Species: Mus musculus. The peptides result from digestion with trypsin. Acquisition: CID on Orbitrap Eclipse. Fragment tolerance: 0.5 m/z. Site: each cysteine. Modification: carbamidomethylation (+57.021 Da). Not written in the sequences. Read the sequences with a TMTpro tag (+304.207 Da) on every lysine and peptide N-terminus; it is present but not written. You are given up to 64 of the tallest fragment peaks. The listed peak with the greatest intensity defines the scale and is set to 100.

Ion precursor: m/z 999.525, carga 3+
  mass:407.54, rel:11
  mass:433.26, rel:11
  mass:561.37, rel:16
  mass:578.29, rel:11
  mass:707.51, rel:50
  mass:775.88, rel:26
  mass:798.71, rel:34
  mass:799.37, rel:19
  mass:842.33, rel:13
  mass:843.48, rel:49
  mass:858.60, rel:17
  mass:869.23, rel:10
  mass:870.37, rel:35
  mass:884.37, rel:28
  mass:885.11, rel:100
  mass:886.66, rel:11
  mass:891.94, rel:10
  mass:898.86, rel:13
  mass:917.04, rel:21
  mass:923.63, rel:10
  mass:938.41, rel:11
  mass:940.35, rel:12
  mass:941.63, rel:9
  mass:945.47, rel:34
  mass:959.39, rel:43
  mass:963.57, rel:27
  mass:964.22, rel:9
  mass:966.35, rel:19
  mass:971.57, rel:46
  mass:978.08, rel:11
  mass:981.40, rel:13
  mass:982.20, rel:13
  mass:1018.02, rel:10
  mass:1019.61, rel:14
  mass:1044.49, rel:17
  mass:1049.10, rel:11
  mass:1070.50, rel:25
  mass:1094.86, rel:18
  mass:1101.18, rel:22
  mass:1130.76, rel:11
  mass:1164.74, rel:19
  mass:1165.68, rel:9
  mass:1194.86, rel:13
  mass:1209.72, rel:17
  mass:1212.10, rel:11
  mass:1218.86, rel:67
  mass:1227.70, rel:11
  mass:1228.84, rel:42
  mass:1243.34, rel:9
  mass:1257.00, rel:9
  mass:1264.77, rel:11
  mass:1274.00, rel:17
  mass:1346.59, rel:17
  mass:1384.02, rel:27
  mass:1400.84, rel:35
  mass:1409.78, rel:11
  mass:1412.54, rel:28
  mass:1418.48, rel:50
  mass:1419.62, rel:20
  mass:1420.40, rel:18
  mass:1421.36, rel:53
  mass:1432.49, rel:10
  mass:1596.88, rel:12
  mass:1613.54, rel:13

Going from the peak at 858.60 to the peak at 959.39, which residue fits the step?
The observed gap, 100.79, agrees with the residue mass of threonine (T), 101.05.

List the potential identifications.
#1 GAQPEATPGDGDKPEETQEK | very high

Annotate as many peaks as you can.
b2 (433.26); b3 (561.37); y8^2 (799.37); b6 (858.60); y10^2 (885.11); b13^2 (917.04); y5 (938.41); b7-H2O (941.63); b7 (959.39); y13^2 (1019.61); y14^2 (1070.50); b16^2 (1094.86); y7 (1164.74); y7 isotope (1165.68); y17^2 (1218.86); b10 (1228.84); b19-H2O^2 (1264.77); b19^2 or y18-H2O^2 (1274.00); b12 (1400.84); y8 (1596.88)

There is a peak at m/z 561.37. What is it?
The identity of the m/z 561.37 peak is b3: the first 3 residues (GAQ), charge 1+.